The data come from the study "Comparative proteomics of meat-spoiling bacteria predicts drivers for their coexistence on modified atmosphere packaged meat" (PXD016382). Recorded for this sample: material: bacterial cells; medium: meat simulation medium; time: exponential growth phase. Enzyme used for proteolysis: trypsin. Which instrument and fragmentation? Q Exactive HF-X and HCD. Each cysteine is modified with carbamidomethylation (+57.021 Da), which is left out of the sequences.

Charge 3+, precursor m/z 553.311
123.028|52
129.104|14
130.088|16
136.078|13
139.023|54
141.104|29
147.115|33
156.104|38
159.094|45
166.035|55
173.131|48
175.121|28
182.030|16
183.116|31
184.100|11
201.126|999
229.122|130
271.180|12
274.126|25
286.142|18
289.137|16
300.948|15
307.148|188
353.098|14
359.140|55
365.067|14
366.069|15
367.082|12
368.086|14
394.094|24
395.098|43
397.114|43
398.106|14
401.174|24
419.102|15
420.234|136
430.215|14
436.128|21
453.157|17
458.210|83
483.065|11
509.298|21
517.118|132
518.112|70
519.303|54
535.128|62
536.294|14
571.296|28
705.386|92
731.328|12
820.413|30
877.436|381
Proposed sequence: SIAWGIAQELDKAGAK 60%
Precursor neutral mass: 1656.911 Da
Assigned peaks: 129.104 y(1)-H2O, 130.088 y(1)-NH3, 147.115 y(1), 159.094 W immonium, 173.131 a(2), 183.116 b(2)-H2O, 201.126 b(2)